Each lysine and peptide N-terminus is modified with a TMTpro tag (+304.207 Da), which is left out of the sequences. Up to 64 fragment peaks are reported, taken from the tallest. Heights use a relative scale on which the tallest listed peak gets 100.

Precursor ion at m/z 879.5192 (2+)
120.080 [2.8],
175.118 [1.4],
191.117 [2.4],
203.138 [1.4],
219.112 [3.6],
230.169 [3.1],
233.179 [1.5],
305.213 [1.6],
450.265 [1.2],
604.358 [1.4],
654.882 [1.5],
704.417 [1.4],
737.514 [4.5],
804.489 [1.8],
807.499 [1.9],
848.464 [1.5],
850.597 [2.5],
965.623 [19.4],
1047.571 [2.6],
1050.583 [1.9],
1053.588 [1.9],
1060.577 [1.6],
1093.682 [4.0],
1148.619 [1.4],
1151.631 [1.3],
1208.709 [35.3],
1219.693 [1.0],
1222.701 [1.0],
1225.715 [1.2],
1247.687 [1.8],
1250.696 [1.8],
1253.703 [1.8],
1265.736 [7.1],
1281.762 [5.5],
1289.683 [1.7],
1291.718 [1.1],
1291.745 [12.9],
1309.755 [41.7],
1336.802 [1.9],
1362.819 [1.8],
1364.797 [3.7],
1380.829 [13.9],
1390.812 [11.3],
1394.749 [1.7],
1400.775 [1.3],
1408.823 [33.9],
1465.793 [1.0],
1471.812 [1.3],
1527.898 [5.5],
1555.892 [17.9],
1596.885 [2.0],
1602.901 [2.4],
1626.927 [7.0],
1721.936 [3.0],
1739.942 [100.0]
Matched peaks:
- y2+, 203.14
- b1+, 737.51
- b2+, 850.60
- b3+, 965.62
- b4+, 1093.68
- b5+, 1208.71
- b6+, 1309.76
- b7+, 1408.82
- b8+, 1555.89
- b9+, 1626.93
- b6-H2O+, 1291.75
- b7-H2O+, 1390.81
- a6+, 1281.76
- a7+, 1380.83
- a8+, 1527.90
- FA-CO internal, 191.12
- FA internal, 219.11
- F immonium, 120.08
- tag ion, 305.21
Candidates, best first: {"KLDQDTVFAL": "99%"}
Mods: only the fixed ones; Intensity explained: 58%; Backbone bonds with an ion: 9 of 9; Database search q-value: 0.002; Termini: one end was not made by the enzyme; Order not shown by the fragments: none

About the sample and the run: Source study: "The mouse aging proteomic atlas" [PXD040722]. Biological source: Mus musculus. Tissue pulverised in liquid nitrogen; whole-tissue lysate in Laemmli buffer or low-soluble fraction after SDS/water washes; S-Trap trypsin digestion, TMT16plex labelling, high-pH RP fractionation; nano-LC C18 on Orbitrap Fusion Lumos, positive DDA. The sample: strain: C57BL/6J; genotype: wild type; mixed in run: ages 6, 15, 24 and 30 months. Proteolysis was carried out with trypsin. The peptides were measured on Orbitrap Fusion Lumos.